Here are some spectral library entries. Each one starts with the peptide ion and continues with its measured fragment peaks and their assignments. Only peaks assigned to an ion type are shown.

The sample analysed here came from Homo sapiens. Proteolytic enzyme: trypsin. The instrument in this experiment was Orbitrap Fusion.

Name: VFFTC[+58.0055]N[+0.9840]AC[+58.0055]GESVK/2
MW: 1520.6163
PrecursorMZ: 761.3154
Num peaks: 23
120.0809 771 F immonium
129.1025 102 y1-H2O
130.0863 55 y1-NH3
147.1137 52 y1
219.1497 999 a2
221.1288 205 internal-FT-CO
231.1125 72 internal-FT-H2O
247.1449 722 b2
249.1244 137 internal-FT
333.2140 97 y3
394.2122 83 b3
396.1934 79 internal-FFT
462.2560 67 y4
514.1916 64 y9^2
519.2814 194 y5
629.2422 118 y11-H2O^2
680.2960 299 y6
751.3350 387 y7
866.3635 452 y8
1027.3773 518 y9
1128.4258 523 y10
1258.4845 68 y11-NH3
1275.4991 444 y11
Confidence in the match: confident, 99%